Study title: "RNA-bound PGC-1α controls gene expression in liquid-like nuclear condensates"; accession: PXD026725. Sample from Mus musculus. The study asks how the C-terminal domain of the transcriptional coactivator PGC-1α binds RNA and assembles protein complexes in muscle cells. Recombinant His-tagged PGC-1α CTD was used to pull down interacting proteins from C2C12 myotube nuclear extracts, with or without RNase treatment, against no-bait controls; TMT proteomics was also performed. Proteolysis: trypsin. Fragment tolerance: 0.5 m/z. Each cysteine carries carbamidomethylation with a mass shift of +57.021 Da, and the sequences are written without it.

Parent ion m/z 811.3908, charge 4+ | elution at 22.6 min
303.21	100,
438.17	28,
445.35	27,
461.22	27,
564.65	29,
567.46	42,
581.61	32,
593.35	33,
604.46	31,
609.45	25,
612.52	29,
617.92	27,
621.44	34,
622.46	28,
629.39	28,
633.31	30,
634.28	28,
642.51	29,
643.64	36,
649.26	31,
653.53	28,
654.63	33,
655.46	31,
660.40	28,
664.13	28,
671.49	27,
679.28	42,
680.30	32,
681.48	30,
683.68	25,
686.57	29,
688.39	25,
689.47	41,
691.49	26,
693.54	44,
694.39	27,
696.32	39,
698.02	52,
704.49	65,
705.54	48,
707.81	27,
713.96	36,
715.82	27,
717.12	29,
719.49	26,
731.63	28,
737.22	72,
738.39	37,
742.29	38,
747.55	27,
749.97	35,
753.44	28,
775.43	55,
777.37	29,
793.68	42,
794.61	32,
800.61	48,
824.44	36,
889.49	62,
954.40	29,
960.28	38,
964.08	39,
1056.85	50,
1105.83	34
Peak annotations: 303.21 -> y2; 438.17 -> b4; 445.35 -> y9++; 461.22 -> b8++; 633.31 -> y6; 686.57 -> y15++; 696.32 -> b6; 704.49 -> y7; 737.22 -> y23+++; 824.44 -> b7; 889.49 -> y9; 1056.85 -> y22++
Best match: NEGHEEKPLPPAQSQTQEGGPAAGKASGADQR
Estimated confidence: confident
Not ruled out: none
Modifications: none
Chemical formula: C133H212N44O51
Calculated monoisotopic mass: 3241.5348 Da
Precursor mass error: -0.2 ppm
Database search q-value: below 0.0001
Protein: Microtubule-associated protein 6 (Map6, Q7TSJ2)
Position in protein: 248-279
Neutral mass: 3241.534 Da